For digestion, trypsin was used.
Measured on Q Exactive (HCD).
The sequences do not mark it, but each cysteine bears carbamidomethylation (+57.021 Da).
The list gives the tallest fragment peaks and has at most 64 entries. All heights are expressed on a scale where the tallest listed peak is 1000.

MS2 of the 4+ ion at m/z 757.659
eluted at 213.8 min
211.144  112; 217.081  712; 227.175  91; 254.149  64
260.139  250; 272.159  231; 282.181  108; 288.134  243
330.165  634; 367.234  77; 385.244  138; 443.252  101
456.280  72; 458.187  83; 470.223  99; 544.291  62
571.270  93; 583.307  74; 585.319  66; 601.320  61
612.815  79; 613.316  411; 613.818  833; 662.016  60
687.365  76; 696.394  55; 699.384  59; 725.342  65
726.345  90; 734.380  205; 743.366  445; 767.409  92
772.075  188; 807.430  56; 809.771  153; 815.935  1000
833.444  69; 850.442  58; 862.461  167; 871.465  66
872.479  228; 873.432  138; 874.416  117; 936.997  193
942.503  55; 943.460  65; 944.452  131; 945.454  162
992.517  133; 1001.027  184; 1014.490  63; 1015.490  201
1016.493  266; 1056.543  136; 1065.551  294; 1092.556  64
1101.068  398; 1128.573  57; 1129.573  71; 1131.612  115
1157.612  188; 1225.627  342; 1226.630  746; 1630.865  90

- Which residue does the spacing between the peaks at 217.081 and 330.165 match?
  gap=113.084; residue=leucine or isoleucine (L/I); residue mass=113.084

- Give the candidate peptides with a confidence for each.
  SELLSALLAEQEIPHNLLNAKPENVER
Match confidence: 99%

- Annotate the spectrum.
  int IP at 211.144; b2 at 217.081; int LL at 227.175; int LSA-H2O at 254.149; int LSA at 272.159; b3 at 330.165; int LLSA at 385.244; b4 at 443.252; int AEQE at 458.187; y14+++ at 544.291; b6-H2O at 583.307; y10++ at 585.319; b6 at 601.320; b7-H2O at 696.394; y6-NH3 at 726.345; y19+++ at 734.380; y6 at 743.366; y13++ at 767.409; y20+++ at 772.075; b15-H2O++ at 807.430; y21+++ at 809.771; y14++ at 815.935; y22+++ at 833.444; y23+++ at 862.461; y7 at 871.465; y15++ at 872.479; y16++ at 936.997; y8 at 942.503; y17-NH3++ at 992.517; y17++ at 1001.027; y9 at 1056.543; y18++ at 1065.551; y19-NH3++ at 1092.556; y19++ at 1101.068; y20++ at 1157.612; y14 at 1630.865

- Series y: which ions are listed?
  y6, y7, y8, y9, y10, y13, y14, y15, y16, y17, y18, y19, y20, y21, y22 and y23.

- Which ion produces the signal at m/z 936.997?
  The peak at m/z 936.997 is assigned to y16++, which represents the last 16 residues (EIPHNLLNAKPENVER), charge 2+.